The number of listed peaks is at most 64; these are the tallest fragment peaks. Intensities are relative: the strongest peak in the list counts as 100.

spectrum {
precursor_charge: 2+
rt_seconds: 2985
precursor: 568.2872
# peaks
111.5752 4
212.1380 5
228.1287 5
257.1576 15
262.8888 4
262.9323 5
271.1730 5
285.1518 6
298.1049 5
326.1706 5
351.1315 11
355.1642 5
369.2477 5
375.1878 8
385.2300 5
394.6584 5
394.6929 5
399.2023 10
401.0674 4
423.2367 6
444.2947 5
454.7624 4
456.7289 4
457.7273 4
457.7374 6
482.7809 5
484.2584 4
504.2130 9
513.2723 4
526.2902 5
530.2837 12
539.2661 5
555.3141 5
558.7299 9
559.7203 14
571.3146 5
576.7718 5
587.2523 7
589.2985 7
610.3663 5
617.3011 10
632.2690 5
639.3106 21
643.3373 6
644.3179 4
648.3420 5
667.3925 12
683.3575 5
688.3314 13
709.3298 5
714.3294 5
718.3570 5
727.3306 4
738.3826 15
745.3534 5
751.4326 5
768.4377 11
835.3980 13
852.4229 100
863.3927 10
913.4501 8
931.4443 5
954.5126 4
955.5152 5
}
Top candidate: C(+57.02)LTEIAGVSVS
Confidence in the match: 0.65
Competing matches: n/a
Measured neutral mass: 1134.560 Da
Peak identities: 504.2130 is b(4); 589.2985 is a(5); 617.3011 is b(5); 688.3314 is b(6); 727.3306 is b(7)-H2O; 745.3534 is b(7); 913.4501 is b(9)-H2O; 931.4443 is b(9)

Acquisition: Organism: Homo sapiens. Experimental condition: strain: FreeStyle 293-F; material: cells; treatment: vehicle (DMSO); time: 10 min. Digestion was done with trypsin.